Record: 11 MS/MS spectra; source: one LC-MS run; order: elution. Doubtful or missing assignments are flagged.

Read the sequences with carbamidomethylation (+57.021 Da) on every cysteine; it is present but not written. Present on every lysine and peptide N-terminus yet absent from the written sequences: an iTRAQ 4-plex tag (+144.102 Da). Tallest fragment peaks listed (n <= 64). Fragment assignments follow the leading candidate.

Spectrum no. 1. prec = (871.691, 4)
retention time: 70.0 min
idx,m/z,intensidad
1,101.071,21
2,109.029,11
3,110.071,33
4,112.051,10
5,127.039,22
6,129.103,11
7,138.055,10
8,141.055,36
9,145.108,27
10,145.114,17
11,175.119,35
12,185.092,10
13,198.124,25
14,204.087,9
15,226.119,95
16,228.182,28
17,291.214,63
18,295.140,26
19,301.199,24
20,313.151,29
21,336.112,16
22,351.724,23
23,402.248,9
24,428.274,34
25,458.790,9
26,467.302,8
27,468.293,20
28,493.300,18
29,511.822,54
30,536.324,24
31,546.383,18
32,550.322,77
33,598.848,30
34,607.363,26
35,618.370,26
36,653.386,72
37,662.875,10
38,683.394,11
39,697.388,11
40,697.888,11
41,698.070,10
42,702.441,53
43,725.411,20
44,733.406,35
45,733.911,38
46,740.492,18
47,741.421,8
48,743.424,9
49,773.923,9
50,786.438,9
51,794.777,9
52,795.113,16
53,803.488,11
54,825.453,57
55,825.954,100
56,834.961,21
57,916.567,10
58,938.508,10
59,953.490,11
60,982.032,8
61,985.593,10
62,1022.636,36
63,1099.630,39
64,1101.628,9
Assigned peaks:
291.214 y1
428.274 y2
653.386 y4
1022.636 y6
511.822 y6 2+
702.441 b4
351.724 b4 2+
803.488 b5
402.248 b5 2+
916.567 b6
458.790 b6 2+
733.406 y10-H3PO4 2+
825.453 y12-H3PO4 2+
985.593 b7-H3PO4
493.300 b7-H3PO4 2+
1099.630 b8-H3PO4
550.322 b8-H3PO4 2+
598.848 b9-H3PO4 2+
662.875 b10-H3PO4 2+
185.092 int SP
198.124 int PQ-CO
226.119 int PQ
295.140 int PQS-H2O
313.151 int PQS
101.071 imm. Q
110.071 imm. H
145.108 tag ion
733.911 y10-H3PO4 2+ isotope
825.954 y12-H3PO4 2+ isotope
Potential peptides: {"AVKDTLS(+79.97)NPQSPQPSPYNS(+79.97)PKPQHK isolated at M+2": "85%", "AVKDTLS(+79.97)NPQSPQPS(+79.97)PYNSPKPQHK isolated at M+2": "10%"}
Positional isomers that this scan does not fully resolve.
Elemental formula: C136[13C]12H239N39[15N]4O49P2
Measured neutral mass: 3482.735 Da (M+2 peak)
Stretches of unproven order: A1-D4, S7-S19, P20-K21, P22-Q23

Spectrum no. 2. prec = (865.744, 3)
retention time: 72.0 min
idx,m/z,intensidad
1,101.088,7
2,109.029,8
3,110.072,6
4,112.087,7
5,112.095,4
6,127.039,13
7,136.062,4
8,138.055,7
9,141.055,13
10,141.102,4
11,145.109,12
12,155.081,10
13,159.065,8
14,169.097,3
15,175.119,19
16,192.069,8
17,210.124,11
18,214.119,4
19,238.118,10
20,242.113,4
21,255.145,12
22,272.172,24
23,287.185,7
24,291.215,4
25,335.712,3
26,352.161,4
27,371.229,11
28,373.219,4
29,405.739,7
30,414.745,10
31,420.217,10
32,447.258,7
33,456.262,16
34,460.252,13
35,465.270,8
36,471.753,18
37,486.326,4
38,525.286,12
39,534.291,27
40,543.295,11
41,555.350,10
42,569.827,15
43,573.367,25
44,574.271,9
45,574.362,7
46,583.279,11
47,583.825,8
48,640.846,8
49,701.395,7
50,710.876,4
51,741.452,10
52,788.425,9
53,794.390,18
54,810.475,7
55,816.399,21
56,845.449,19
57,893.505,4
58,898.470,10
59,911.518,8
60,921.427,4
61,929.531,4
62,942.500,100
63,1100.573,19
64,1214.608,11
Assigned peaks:
175.119 y1
272.172 y2
373.219 y3
460.252 y4
701.395 y6
788.425 y7
845.449 y8
942.500 y9
471.753 y9 2+
1100.573 y11
1214.608 y12
420.217 b5 2+
255.145 y2-NH3
486.326 b2-H2O
287.185 b3-H3PO4 2+
335.712 b4-H3PO4 2+
741.452 b5-H3PO4
371.229 b5-H3PO4 2+
414.745 b6-H3PO4 2+
929.531 b7-H3PO4
465.270 b7-H3PO4 2+
141.102 int PA-CO
155.081 int PG
169.097 int PA
214.119 int VN
242.113 int PGS
112.087 imm. R-NH3
145.109 tag ion
Potential peptides: {"SKS(+79.97)PASTSS(+79.97)VNGTPGSQLSTPR isolated at M+1": "35%", "SKS(+79.97)PASTS(+79.97)SVNGTPGSQLSTPR isolated at M+1": "30%", "S(+79.97)KSPASTSS(+79.97)VNGTPGSQLSTPR isolated at M+1": "15%", "S(+79.97)KSPASTS(+79.97)SVNGTPGSQLSTPR isolated at M+1": "15%"}
Positional isomers that this scan does not fully resolve.
Measured neutral mass: 2594.210 Da (M+1 peak)

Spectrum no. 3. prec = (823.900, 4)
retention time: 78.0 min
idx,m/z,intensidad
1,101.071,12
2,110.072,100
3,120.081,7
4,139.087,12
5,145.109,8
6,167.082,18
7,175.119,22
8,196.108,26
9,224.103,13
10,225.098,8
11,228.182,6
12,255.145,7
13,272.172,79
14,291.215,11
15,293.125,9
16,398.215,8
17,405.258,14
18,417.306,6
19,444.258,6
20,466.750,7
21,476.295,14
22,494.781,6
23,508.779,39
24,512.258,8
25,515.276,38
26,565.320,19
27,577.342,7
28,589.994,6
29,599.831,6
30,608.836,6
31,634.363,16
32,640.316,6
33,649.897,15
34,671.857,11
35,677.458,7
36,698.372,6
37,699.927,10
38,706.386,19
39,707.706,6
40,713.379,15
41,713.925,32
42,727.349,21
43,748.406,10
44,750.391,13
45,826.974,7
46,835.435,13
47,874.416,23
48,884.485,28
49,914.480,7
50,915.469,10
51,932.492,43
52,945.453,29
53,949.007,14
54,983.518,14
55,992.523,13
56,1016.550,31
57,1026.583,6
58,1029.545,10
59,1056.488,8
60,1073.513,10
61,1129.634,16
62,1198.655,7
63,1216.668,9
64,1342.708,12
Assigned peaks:
175.119 y1
272.172 y2
417.306 b1
677.458 b3
1026.583 b6
649.897 b7 2+
713.925 b8 2+
826.974 b10 2+
884.485 b11 2+
589.994 b11 3+
949.007 b12 2+
992.523 b13 2+
707.706 b14 3+
750.391 b15 3+
255.145 y2-NH3
398.215 y4-H3PO4
512.258 y5-H3PO4
640.316 y6-H3PO4
727.349 y7-H3PO4
874.416 y8-H3PO4
945.453 y9-H3PO4
1073.513 y10-H3PO4
983.518 b13-H2O 2+
225.098 int SH
101.071 imm. Q
110.072 imm. H
120.081 imm. F
145.109 tag ion
Potential peptides: {"KIFYGEKQPEDESHQAFSQNGS(+79.97)PR isolated at M+1": "99%"}
Elemental formula: C133[13C]9H216N38[15N]3O47P
Measured neutral mass: 3291.571 Da (M+1 peak)
Stretches of unproven order: I2-F3, Y4-E6, P9-E10, A16-S22

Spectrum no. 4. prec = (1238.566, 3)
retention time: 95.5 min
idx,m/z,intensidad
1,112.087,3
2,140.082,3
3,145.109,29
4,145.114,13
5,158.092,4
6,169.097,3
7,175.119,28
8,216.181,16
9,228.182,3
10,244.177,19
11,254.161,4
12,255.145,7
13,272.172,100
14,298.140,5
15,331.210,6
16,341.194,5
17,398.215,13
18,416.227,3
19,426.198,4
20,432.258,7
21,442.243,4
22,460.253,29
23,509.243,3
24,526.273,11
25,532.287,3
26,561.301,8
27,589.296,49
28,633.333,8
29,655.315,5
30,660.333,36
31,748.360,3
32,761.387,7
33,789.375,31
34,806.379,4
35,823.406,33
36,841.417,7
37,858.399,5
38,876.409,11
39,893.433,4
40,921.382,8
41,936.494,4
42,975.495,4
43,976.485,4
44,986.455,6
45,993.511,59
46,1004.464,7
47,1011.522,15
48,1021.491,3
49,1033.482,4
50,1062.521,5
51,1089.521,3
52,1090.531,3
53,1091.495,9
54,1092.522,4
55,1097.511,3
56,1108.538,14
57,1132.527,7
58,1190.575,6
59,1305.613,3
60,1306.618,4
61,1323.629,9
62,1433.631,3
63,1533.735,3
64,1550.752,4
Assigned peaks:
175.119 y1
272.172 y2
921.382 y8
1091.495 y10
244.177 b1
331.210 b2
460.253 b3
589.296 b4
660.333 b5
789.375 b6
876.409 b7
1004.464 b8
1132.527 b9
1433.631 b11
1033.482 b16 2+
1097.511 b17 2+
158.092 y1-NH3
254.161 y2-H2O
255.145 y2-NH3
341.194 y3-H3PO4
398.215 y4-H3PO4
526.273 y5-H3PO4
655.315 y6-H3PO4
823.406 y8-H3PO4
936.494 y9-H3PO4
993.511 y10-H3PO4
442.243 b3-H2O
858.399 b7-H2O
986.455 b8-H2O
216.181 a1
432.258 a3
561.301 a4
169.097 int PA
298.140 int PAE
426.198 int PAEQ
532.287 int SKGD
112.087 imm. R-NH3
145.109 tag ion
Potential peptides: {"VSEEAESQQWDTSKGDQVSQNGLPAEQGS(+79.97)PR isolated at M+1": "98%"}
Elemental formula: C145[13C]6H239N44[15N]2O61P
Measured neutral mass: 3712.676 Da (M+1 peak)
Stretches of unproven order: W10-D11, T12-D16, V18-N21, G22-L23, P24-S29

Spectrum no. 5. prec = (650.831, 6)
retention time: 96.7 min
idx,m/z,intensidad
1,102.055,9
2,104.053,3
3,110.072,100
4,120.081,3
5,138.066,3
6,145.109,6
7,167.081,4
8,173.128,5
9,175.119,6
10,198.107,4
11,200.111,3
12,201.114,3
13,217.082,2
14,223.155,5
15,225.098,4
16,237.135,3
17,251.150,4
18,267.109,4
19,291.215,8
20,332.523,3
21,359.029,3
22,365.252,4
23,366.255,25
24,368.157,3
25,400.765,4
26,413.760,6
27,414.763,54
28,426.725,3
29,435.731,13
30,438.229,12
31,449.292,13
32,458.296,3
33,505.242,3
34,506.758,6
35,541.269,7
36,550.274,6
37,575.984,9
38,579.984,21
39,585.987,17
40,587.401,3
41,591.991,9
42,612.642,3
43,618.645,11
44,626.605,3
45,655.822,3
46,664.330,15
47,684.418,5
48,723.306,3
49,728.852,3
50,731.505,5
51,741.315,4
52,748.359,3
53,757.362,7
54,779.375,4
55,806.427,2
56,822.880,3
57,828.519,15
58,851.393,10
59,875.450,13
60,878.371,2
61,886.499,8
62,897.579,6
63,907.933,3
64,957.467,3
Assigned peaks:
291.215 y1
731.505 y4
366.255 y4 2+
332.523 y6 3+
875.450 b6
438.229 b6 2+
506.758 b7 2+
550.274 b8 2+
664.330 b10 2+
728.852 b11 2+
757.362 b12 2+
505.242 b12 3+
822.880 b13 2+
851.393 b14 2+
907.933 b15 2+
957.467 b16 2+
400.765 y5-H3PO4 2+
897.579 y6-H3PO4
449.292 y6-H3PO4 2+
541.269 b8-H2O 2+
655.822 b10-NH3 2+
748.359 b12-H2O 2+
223.155 int HI-CO
225.098 int HS
237.135 int VH
251.150 int HI
267.109 int EH
368.157 int TEH
102.055 imm. E
104.053 imm. M
110.072 imm. H
120.081 imm. F
145.109 tag ion
Potential peptides: {"RPFTNDHSLDEGMGLVHSNTATEHIPS(+79.97)PAKK isolated at M+1": "90%"}
Elemental formula: C157[13C]9H265N47[15N]3O54PS
Measured neutral mass: 3898.942 Da (M+1 peak)
Stretches of unproven order: R1-D6, L9-D10, H17-I25, P26-S27, P28-K30

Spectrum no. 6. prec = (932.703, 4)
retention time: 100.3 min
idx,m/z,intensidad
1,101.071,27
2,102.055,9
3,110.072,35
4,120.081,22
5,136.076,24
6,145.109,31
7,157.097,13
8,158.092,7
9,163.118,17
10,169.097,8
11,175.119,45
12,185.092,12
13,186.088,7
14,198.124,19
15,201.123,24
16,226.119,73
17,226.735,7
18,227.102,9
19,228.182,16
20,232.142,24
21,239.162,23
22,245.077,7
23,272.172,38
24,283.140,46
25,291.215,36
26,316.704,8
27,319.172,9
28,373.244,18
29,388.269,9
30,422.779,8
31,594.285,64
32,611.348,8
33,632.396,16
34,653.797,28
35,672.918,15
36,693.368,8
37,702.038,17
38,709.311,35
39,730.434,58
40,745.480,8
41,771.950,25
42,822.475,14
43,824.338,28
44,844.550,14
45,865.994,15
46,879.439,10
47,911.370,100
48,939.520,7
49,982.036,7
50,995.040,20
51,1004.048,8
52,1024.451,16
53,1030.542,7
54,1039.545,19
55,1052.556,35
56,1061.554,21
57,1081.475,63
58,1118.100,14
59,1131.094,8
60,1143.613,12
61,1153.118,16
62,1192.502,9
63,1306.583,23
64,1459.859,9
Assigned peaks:
175.119 y1
319.172 y3
594.285 y6
709.311 y7
824.338 y8
911.370 y9
1024.451 y10
1081.475 y11
1306.583 y13
653.797 y13 2+
232.142 b1
632.396 b3
316.704 b3 2+
745.480 b4
373.244 b4 2+
844.550 b5
422.779 b5 2+
672.918 b8 2+
1459.859 b9
730.434 b9 2+
158.092 y1-NH3
1192.502 y12-NH3
771.950 b10-H3PO4 2+
822.475 b11-H3PO4 2+
865.994 b12-H3PO4 2+
939.520 b13-H3PO4 2+
1004.048 b14-H3PO4 2+
1061.554 b15-H3PO4 2+
1118.100 b16-H3PO4 2+
157.097 int SP-CO
185.092 int SP
186.088 int QG
198.124 int PQ-CO
201.123 int IS
226.119 int PQ
245.077 int ED
283.140 int PQG
101.071 imm. Q
102.055 imm. E
120.081 imm. F
145.109 tag ion
Potential peptides: {"SKQLVNNKDT(+79.97)TSFEDISPQGISDDSSTGSR isolated at M+2": "75%", "SKQLVNNKDTT(+79.97)SFEDISPQGISDDSSTGSR isolated at M+2": "20%"}
Positional isomers that this scan does not fully resolve.
Measured neutral mass: 3726.783 Da (M+2 peak)

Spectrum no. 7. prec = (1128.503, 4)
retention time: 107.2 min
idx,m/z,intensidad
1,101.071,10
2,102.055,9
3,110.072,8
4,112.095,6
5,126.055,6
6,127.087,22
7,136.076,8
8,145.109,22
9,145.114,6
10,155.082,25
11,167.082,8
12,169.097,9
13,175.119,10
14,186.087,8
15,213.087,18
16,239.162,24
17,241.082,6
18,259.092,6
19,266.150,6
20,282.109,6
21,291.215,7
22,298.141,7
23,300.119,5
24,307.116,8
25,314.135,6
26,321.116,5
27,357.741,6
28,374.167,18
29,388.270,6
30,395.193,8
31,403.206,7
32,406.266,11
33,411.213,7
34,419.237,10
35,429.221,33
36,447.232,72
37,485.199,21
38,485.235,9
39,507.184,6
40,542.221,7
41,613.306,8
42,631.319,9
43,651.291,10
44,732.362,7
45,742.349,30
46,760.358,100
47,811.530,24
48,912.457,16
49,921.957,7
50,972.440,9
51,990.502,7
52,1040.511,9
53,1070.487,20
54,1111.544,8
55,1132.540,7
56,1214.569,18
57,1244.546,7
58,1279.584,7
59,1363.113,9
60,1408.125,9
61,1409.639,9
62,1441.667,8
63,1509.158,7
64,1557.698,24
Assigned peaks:
485.235 y4
912.457 y8
1040.511 y9
1111.544 y10
1214.569 y21 2+
1408.125 y24 2+
1070.487 y28 3+
447.232 b3
631.319 b5
760.358 b6
972.440 b8
1244.546 b11
429.221 b3-H2O
613.306 b5-H2O
742.349 b6-H2O
419.237 a3
732.362 a6
127.087 int GP-CO
155.082 int GP
169.097 int PA
186.087 int GQ
213.087 int PD
241.082 int EE-H2O
259.092 int EE
266.150 int PPA
282.109 int PDS-H2O
298.141 int PAE
300.119 int PDS
314.135 int PSE
395.193 int PPAE
485.199 int PDSGQ
542.221 int PDSGQG
101.071 imm. Q
102.055 imm. E
110.072 imm. H
145.109 tag ion
Potential peptides: {"NSTPSEPDSGQGPPAEEEEGEEEAAKEEAEAQGVRDHESL isolated at M+1": "80%"}
Measured neutral mass: 4509.983 Da (M+1 peak)

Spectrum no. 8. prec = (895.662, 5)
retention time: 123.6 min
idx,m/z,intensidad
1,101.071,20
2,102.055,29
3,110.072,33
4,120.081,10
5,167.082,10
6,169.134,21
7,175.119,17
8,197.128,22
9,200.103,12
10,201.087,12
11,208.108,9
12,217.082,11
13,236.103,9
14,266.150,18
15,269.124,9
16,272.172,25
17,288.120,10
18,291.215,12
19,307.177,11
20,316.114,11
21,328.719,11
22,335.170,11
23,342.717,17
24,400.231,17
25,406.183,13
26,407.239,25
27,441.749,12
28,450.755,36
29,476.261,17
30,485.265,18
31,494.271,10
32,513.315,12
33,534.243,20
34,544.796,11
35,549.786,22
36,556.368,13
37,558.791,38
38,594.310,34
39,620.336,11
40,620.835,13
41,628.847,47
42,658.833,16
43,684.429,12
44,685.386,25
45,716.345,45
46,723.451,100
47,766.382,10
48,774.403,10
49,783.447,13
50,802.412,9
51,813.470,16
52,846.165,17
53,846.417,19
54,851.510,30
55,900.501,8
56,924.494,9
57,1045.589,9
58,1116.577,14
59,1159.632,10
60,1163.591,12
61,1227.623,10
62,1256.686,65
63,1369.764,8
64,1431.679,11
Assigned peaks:
175.119 y1
272.172 y2
400.231 y3
513.315 y4
723.451 y6
851.510 y7
1045.589 y9
1159.632 y10
1256.686 y11
628.847 y11 2+
1369.764 y12
685.386 y12 2+
783.447 y14 2+
556.368 b4
684.429 b5
342.717 b5 2+
813.470 b6
407.239 b6 2+
900.501 b7
450.755 b7 2+
494.271 b8 2+
1116.577 b9
558.791 b9 2+
594.310 b10 2+
658.833 b11 2+
1431.679 b12
716.345 b12 2+
1163.591 b21 2+
1227.623 b22 2+
620.336 y11-NH3 2+
441.749 b7-H2O 2+
485.265 b8-H2O 2+
549.786 b9-H2O 2+
169.134 int PV-CO
197.128 int PV
200.103 int AQ
201.087 int EA
217.082 int ES
269.124 int PNG
288.120 int SEA
316.114 int AED
406.183 int PNGH
476.261 int HQPL
534.243 int PNGHQ
101.071 imm. Q
102.055 imm. E
110.072 imm. H
620.835 y11-NH3 2+ isotope
Potential peptides: {"RLAAQESSEAEDVTVDRGPVAQLSSS(+79.97)PVLPNGHQPLLQPR isolated at M+1": "65%", "RLAAQESSEAEDVTVDRGPVAQLS(+79.97)SSPVLPNGHQPLLQPR isolated at M+1": "15%", "RLAAQESSEAEDVTVDRGPVAQLSS(+79.97)SPVLPNGHQPLLQPR isolated at M+1": "15%"}
Positional isomers that this scan does not fully resolve.
Measured neutral mass: 4473.274 Da (M+1 peak)

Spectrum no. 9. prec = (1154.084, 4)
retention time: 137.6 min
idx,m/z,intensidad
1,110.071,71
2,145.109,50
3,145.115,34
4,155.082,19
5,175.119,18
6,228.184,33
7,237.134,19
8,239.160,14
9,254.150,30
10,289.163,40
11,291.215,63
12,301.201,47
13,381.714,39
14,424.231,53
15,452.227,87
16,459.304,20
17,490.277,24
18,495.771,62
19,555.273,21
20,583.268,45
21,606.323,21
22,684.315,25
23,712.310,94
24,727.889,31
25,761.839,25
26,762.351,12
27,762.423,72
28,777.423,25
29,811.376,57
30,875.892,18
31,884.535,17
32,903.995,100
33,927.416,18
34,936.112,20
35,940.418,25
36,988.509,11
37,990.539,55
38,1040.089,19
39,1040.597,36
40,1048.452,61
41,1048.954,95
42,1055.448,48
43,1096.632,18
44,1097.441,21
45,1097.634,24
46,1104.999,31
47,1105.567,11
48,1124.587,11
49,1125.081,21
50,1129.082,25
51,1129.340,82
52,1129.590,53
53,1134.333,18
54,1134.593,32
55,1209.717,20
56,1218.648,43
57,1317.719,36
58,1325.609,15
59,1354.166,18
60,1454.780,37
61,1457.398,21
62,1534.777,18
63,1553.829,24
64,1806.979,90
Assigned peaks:
291.215 y1
606.323 y4
762.423 y5
381.714 y5 2+
990.539 y7
495.771 y7 2+
1105.567 y8
1218.648 y9
1317.719 y10
1454.780 y11
727.889 y11 2+
1553.829 y12
777.423 y12 2+
1806.979 y15
903.995 y15 2+
1040.089 y16 2+
1096.632 y17 2+
1209.717 y19 2+
289.163 b2
452.227 b3
583.268 b4
712.310 b5
811.376 b6
940.418 b7
1055.448 b8
1325.609 b10
1097.441 b17 2+
761.839 b12-H3PO4 2+
875.892 b14-H3PO4 2+
1048.452 b17-H3PO4 2+
1104.999 b18-H3PO4 2+
1354.166 b21-H3PO4 2+
424.231 a3
555.273 a4
684.315 a5
1129.082 precursor-H3PO4 4+
155.082 int PG
237.134 int VH
254.150 int PGV
490.277 int PGVVH
110.071 imm. H
145.109 tag ion
1040.597 y16 2+ isotope
1048.954 b17-H3PO4 2+ isotope
1129.340 precursor-H3PO4 4+ isotope
1129.590 precursor-H3PO4 4+ 2nd isotope
Potential peptides: {"GSYMEVEDNRS(+79.97)QVETEDLILKPGVVHVIDIDRGEEK isolated at M+2": "98%"}
Elemental formula: C187[13C]9H321N51[15N]3O69PS
Measured neutral mass: 4612.307 Da (M+2 peak)
Stretches of unproven order: G1-S2, N9-R10, S11-D17, P22-V24, I30-D31, G33-E35

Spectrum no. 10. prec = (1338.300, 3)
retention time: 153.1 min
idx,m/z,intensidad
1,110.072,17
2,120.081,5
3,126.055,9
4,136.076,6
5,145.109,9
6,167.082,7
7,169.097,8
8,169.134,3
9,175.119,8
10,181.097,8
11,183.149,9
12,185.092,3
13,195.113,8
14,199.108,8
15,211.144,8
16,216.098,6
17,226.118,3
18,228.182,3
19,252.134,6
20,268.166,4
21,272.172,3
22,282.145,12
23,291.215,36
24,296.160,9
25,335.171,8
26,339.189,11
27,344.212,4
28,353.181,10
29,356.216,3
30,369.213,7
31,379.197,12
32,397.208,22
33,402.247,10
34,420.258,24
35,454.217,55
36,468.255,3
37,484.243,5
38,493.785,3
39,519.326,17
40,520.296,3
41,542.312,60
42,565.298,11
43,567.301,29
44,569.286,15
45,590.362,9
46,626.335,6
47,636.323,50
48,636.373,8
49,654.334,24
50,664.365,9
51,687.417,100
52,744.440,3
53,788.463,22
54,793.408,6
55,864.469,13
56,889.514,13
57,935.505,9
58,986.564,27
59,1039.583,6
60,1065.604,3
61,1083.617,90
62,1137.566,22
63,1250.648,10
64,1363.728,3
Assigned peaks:
291.215 y1
420.258 y2
519.326 y3
590.362 y4
687.417 y5
344.212 y5 2+
788.463 y6
889.514 y7
986.564 y8
493.785 y8 2+
1083.617 y9
542.312 y9 2+
339.189 b2
454.217 b3
567.301 b4
654.334 b5
864.469 b7
935.505 b8
468.255 b8 2+
1137.566 b10
569.286 b10 2+
1250.648 b11
1363.728 b12
402.247 y2-H2O
1065.604 y9-H2O
636.323 b5-H2O
626.335 a5
167.082 int SP-H2O
169.097 int PA
181.097 int PT-H2O
183.149 int PL-CO
185.092 int SP
195.113 int PP
199.108 int PT
211.144 int PL
216.098 int TN
268.166 int PAV
296.160 int PPT
369.213 int SPLA
397.208 int PPTT
484.243 int PLASD
565.298 int PPTTPA
110.072 imm. H
136.076 imm. Y
145.109 tag ion
Potential peptides: {"GHDLSPLASDILTNTSGS(+79.97)MDEGDDYLPPTTPAVEK isolated at M+1": "30%", "GHDLSPLASDILTNTS(+79.97)GSMDEGDDYLPPTTPAVEK isolated at M+1": "30%", "GHDLSPLASDILT(+79.97)NTSGSMDEGDDYLPPTTPAVEK isolated at M+1": "20%", "GHDLSPLASDILTNT(+79.97)SGSMDEGDDYLPPTTPAVEK isolated at M+1": "15%"}
Positional isomers that this scan does not fully resolve.
Measured neutral mass: 4011.878 Da (M+1 peak)

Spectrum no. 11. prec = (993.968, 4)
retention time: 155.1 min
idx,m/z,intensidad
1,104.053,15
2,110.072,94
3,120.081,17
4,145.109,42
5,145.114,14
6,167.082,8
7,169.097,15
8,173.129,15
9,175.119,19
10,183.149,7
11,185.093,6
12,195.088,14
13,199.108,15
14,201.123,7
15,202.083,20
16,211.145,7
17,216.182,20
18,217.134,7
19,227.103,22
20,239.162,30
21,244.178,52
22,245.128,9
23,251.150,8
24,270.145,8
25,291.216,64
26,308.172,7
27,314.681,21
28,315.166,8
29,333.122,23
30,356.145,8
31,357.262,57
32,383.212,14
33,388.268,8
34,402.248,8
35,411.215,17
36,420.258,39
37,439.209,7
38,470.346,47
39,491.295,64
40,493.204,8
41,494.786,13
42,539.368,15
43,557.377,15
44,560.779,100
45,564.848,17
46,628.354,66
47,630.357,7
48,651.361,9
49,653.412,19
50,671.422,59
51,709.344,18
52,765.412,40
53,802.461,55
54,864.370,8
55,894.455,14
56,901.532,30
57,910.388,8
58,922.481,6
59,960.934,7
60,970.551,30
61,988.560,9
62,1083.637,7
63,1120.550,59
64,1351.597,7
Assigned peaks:
291.216 y1
420.258 y2
491.295 y3
628.354 y4
314.681 y4 2+
765.412 y5
383.212 y5 2+
894.455 y6
1120.550 y8
560.779 y8 2+
244.178 b1
357.262 b2
470.346 b3
557.377 b4
671.422 b5
802.461 b6
901.532 b7
988.560 b8
402.248 y2-H2O
709.344 y11-H3PO4 2+
539.368 b4-H2O
653.412 b5-H2O
970.551 b8-H2O
1083.637 b9-H2O
216.182 a1
173.129 int LS-CO
195.088 int GH
199.108 int EP-CO
201.123 int LS
202.083 int SN
217.134 int PF-CO
227.103 int EP
245.128 int PF
251.150 int HL
308.172 int GHL
315.166 int LSN
333.122 int SNM
356.145 int PEE
439.209 int PFGH
493.204 int PEEH
651.361 int PFGHLV
104.053 imm. M
110.072 imm. H
120.081 imm. F
145.109 tag ion
Potential peptides: {"VILSNMVSISSEPFGHLVDDGDIS(+79.97)DPEEHHAEK isolated at M+1": "80%", "VILSNMVSIS(+79.97)SEPFGHLVDDGDISDPEEHHAEK isolated at M+1": "10%", "VILSNMVSISS(+79.97)EPFGHLVDDGDISDPEEHHAEK isolated at M+1": "10%"}
Positional isomers that this scan does not fully resolve.
Measured neutral mass: 3971.843 Da (M+1 peak)

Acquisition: Sample source (organism): Mus musculus. The study asks how type I interferon (IFN-α) changes protein phosphorylation in the brain. Primary mouse microglia and astrocytes were treated with IFN-α for 0, 5, 15 and 30 min, and cerebella of transgenic GIFN39 mice with brain-targeted IFN-α production were compared with wild-type mice. Conditions were multiplexed with isobaric labels, and peptides were split into phospho-enriched and non-phosphorylated populations with HILIC fractionation. Sample conditions: material: primary astrocytes; extract: singly phosphorylated peptides; fraction: 2. Enzyme used for proteolysis: trypsin. The instrument in this experiment was Q Exactive.